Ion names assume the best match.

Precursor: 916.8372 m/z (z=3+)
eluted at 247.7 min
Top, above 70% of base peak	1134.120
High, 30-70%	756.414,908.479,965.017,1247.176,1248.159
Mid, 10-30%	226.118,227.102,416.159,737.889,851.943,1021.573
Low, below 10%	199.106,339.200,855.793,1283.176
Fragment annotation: 737.889 = y12(2+) | 851.943 = y14(2+) +LD | 908.479 = y15(2+) +L | 965.017 = y16(2+) +L | 1021.573 = y17(2+) +L | 1134.120 = y19(2+) +PQ | 1247.176 = y21(2+) +PE | 199.106 = int. PE-28 | 226.118 = int. PQ | 227.102 = int. PE | 339.200 = int. PQL
Ranking:
  ALAPEPQLLLLDEPFSNLDVELRR, 0.90
Elemental formula: C124H202N32O38
Monoisotopic mass: 2747.4858 Da
Precursor mass error: +1.5 ppm
Share of listed intensity explained: 70%
Backbone bonds with an ion: 7 of 23
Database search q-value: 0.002
Protein match: ABC transporter, ATP-binding protein (PP_1078, Q88NX5)
Organism: Pseudomonas putida
Precursor neutral mass: 2747.490 Da
Order not fixed by the main ion series: A1-A3, P4-E5, P6-Q7, L11-D12, E13-R24

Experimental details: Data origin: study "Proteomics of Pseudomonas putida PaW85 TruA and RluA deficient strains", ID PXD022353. The sample was prepared from Pseudomonas putida KT2440. Conditions of this sample: strain: PaW85 (KT2440 isogenic); material: whole cells; genotype: truA deletion; medium: M9 glucose + casamino acids; time: mid-log phase. Protease used: trypsin. MS/MS acquired on LTQ Orbitrap XL.